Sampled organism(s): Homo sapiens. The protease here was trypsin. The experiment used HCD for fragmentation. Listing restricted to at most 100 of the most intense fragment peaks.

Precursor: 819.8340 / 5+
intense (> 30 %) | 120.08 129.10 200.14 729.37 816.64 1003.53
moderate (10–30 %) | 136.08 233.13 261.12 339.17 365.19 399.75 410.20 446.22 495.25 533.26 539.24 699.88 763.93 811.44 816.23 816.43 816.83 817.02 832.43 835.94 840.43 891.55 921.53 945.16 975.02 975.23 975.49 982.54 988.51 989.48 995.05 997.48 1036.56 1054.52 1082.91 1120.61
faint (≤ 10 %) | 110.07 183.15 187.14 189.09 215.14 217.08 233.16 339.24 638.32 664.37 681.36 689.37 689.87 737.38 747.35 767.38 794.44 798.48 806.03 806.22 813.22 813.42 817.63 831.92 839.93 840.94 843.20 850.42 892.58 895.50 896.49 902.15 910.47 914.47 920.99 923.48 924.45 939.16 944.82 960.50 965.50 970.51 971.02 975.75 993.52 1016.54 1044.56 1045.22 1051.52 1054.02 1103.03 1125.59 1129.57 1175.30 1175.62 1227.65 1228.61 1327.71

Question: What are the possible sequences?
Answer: AKSEGTYLNSVIESHTEFIFTTIKAPLKPYPVSPSDK
Reliability: 99%
Not ruled out: none close

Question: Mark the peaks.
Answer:
immonium H: 110.07
immonium F: 120.08
y1-H2O: 129.10
immonium Y: 136.08
b2: 200.14
internal-PLK: 339.24
y7++: 365.19
y4: 446.22
y9++: 495.25
y5: 533.26
y12++: 664.37
y13++: 699.88
y7: 729.37
y14++: 763.93
precursor-H2O^5: 816.23
precursor-NH3^5: 816.43
b8-H2O: 832.43
b8: 850.42
y17++: 921.53
b25+++: 923.48
y25+++: 944.82
y25+++ iso1: 945.16
y26+++: 982.54
y9: 989.48
b27+++: 993.52
y18++: 995.05
b18++: 997.48
y28+++: 1044.56
b10: 1051.52
b19++: 1054.02
b19++ iso1: 1054.52
b22++: 1228.61
y12: 1327.71

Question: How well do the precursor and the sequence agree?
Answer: The theoretical value, m/z 819.8323, yields a relative error of +2.1 ppm.

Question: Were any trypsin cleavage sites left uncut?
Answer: 2 missed: after K2 and K24.

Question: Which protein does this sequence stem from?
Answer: Isoleucine--tRNA ligase, cytoplasmic (IARS1, P41252), residues 1015 to 1051.